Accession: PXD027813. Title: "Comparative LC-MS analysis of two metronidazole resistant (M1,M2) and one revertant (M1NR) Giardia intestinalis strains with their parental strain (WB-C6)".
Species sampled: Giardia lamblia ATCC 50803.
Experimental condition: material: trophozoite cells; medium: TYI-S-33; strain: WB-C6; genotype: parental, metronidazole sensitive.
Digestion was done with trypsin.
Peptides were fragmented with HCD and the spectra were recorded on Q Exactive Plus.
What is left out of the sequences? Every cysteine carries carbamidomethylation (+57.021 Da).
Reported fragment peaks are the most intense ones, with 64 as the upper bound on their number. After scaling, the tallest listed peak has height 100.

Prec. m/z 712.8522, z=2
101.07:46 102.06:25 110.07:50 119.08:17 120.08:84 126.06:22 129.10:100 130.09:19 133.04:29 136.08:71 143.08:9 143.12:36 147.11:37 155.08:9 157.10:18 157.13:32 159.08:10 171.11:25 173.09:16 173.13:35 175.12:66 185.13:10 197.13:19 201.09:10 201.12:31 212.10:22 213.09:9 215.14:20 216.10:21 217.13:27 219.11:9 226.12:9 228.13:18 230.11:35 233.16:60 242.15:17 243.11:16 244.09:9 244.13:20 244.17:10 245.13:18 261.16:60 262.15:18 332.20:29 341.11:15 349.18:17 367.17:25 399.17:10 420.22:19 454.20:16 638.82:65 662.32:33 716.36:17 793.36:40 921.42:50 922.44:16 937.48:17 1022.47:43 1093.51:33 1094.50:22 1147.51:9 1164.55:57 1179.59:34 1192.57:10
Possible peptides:
* IFAATQMNQASSR - 0.99
Molecular formula: C59H97N19O20S
Theoretical neutral mass: 1423.6878 Da
Intensity explained: 40%
Bonds covered: 10 of 12
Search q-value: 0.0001
Source protein: Kinesin-6 (GL50803_00102455, A8B4I9)
Protein positions: 243-255
Precursor neutral mass: 1423.690 Da
Residues whose order the peaks leave open: I1-F2, N8-Q9
Ions assigned:
120.08,imm(F)
175.12,y1
261.16,b2
233.16,a2
1164.55,y11
921.42,y8
101.07,imm(Q)
1022.47,y9
793.36,y7
1093.51,y10
662.32,y6
332.20,b3
244.13,int(AAT)
420.22,y4
262.15,y2
245.13,y2-NH3
349.18,y3
1147.51,y11-NH3
226.12,int(AAT-H2O)